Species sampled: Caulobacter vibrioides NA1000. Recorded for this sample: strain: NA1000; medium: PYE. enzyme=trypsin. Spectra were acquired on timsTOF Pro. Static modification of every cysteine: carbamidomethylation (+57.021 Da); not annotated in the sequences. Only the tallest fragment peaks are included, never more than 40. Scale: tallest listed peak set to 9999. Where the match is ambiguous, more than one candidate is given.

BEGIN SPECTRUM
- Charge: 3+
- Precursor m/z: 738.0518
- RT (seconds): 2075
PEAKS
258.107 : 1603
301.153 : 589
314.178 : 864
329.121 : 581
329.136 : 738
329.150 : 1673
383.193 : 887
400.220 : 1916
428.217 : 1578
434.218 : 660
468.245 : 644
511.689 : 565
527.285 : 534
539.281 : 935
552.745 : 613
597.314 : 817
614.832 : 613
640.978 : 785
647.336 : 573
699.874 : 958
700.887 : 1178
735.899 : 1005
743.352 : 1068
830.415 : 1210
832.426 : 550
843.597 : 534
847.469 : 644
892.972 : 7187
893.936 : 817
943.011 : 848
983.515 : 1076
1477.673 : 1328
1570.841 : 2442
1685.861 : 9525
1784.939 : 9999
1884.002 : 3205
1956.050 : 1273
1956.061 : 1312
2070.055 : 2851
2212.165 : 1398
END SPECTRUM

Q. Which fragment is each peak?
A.
* 434.218 = y3
* 830.415 = y7
* 614.832 = y11^2
* 699.874 = y13^2
* 1570.841 = y15
* 1685.861 = y16
* 1784.939 = y17
* 892.972 = y17^2
* 1884.002 = y18
* 2070.055 = y20
* 258.107 = b3
* 329.150 = b4
* 428.217 = b5
* 527.285 = b6
* 743.352 = b8
* 301.153 = a4
* 400.220 = a5

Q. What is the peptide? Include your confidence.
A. AADAVVDTAGIVNGKPGEIVCR
Estimated probability: 99%
Other candidates: -

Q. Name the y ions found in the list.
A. y3, y7, y11, y13, y15, y16, y17, y18 and y20.